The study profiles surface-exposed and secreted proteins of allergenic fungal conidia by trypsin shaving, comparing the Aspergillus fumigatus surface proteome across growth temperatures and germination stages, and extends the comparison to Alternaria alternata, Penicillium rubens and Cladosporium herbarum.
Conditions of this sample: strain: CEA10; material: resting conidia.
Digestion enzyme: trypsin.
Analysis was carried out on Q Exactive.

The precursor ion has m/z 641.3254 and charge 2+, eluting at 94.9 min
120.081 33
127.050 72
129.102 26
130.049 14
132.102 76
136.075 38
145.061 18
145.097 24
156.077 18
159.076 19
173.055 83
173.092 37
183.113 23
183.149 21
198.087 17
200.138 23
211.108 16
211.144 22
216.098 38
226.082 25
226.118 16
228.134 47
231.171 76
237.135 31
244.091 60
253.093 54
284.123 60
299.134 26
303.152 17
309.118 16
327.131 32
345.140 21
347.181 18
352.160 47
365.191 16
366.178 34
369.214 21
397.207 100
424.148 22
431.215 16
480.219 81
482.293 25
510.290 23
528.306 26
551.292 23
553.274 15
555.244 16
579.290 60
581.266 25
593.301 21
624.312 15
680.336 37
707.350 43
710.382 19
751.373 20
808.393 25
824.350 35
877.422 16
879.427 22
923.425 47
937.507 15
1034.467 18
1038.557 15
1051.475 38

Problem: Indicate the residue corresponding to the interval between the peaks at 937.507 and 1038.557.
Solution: The gap equals 101.050 and corresponds to threonine (T), which has a residue mass of 101.048.

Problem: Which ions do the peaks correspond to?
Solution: 132.102 [y1], 231.171 [y2], 710.382 [y6], 937.507 [y8], 1038.557 [y9], 173.055 [b2], 244.091 [b3], 345.140 [b4], 824.350 [b8], 923.425 [b9], 1051.475 [b10], 347.181 [y6-NH3^2+], 226.082 [b3-H2O], 327.131 [b4-H2O], 555.244 [b6-NH3], 145.061 [a2], 216.098 [a3], 352.160 [int(DHV)], 365.191 [int(HVQ)], 366.178 [int(LDH)], 480.219 [int(NLDH)]

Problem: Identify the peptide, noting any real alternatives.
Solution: GDATNLDHVQVL 0.99

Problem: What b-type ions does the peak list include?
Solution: b2, b3, b4, b8, b9 and b10.

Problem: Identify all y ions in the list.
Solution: y1, y2, y6, y8 and y9.